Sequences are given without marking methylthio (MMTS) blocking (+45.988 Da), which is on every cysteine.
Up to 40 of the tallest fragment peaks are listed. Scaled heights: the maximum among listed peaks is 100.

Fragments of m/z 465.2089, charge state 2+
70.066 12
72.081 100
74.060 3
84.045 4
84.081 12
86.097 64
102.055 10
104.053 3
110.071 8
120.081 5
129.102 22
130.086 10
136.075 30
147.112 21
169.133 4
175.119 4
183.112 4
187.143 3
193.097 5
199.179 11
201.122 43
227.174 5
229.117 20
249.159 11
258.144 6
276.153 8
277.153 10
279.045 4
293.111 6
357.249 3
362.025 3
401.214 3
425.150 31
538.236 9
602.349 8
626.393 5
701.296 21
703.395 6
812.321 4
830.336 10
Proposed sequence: VEYICEK
ID confidence: 99%
Lower-ranked matches: nothing close
Modifications: only the fixed ones | Chemical formula: C40H64N8O13S2 | Calculated monoisotopic mass: 928.4034 Da | Mass error: -0.2 ppm | Intensity explained: 83% | Bond coverage: 6 of 6 | Protein match: Serine hydroxymethyltransferase, cytosolic (SHM2, P37291) | Residues: 364-370 | Protein's organism: Saccharomyces cerevisiae | Measured neutral mass: 928.403 Da | Order taken from the database: none
Peaks accounted for:
70.066 12 ?
72.081 100 immonium V
74.060 3 ?
84.045 4 immonium E-H2O
84.081 12 immonium K-NH3
86.097 64 immonium L/I
102.055 10 immonium E
104.053 3 ?
110.071 8 ?
120.081 5 ?
129.102 22 y1-H2O
130.086 10 y1-NH3
136.075 30 immonium Y
147.112 21 y1
169.133 4 ?
175.119 4 ?
183.112 4 ?
187.143 3 ?
193.097 5 ?
199.179 11 ?
201.122 43 a2
227.174 5 ?
229.117 20 b2
249.159 11 int(YI-CO)
258.144 6 y2-H2O
276.153 8 y2
277.153 10 int(YI)
279.045 4 int(CE)
293.111 6 int(EY)
357.249 3 ?
362.025 3 ?
401.214 3 ?
425.150 31 y3
538.236 9 y4
602.349 8 ?
626.393 5 ?
701.296 21 y5
703.395 6 ?
812.321 4 y6-H2O
830.336 10 y6

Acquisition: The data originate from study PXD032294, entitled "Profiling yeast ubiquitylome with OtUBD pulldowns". This one is from Saccharomyces cerevisiae. Proteolytic enzyme: trypsin. Instrument used: Q Exactive.